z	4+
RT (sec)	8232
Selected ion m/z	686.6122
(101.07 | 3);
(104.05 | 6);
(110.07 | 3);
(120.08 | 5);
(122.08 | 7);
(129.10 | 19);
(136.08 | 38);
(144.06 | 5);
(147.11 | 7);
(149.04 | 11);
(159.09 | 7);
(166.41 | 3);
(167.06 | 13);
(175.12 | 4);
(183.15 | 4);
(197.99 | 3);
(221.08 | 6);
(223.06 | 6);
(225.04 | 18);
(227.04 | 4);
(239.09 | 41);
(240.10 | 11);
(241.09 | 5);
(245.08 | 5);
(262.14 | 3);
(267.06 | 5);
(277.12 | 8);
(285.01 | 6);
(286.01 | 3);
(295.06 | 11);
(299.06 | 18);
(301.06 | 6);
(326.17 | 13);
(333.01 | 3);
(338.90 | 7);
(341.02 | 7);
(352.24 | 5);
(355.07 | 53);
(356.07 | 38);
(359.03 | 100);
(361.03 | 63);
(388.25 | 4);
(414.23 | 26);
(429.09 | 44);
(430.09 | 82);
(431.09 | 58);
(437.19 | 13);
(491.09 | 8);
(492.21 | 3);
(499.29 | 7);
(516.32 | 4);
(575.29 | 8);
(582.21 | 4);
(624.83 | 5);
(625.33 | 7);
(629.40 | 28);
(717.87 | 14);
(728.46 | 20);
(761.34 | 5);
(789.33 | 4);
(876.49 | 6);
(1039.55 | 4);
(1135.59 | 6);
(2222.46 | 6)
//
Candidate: KKDYEVLYMIDPIDEYVIQQLK
Certainty: 45%
Alternative assignments: KKDYEVIYMIDPIDEYVIQQLK (45%)
The sequence fits with Ile and with Leu.
Measured neutral mass: 2742.420 Da
Peak annotations, taking the likeliest candidate:
y(1) 147.11
y(3) 388.25
y(4) 516.32
y(5) 629.40
y(6) 728.46
y(9) 1135.59
b(2)^2 129.10
b(7) 876.49
b(8) 1039.55
b(14)^3 575.29
y(4)-NH3 499.29
immonium Q 101.07
immonium M 104.05
immonium Y 136.08

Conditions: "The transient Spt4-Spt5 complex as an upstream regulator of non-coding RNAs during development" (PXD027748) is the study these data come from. Material from Paramecium tetraurelia was analysed. The study examines the role of the Spt4-Spt5 elongation complex in germline non-coding transcription during meiosis in Paramecium tetraurelia. Cells expressing 3xFLAG-tagged Spt4mB or Spt5m, and control cells, were harvested at the start of the sexual cycle, and anti-FLAG pull-downs were analysed by mass spectrometry to identify interacting proteins. The digest was prepared with trypsin. Recorded on Q Exactive.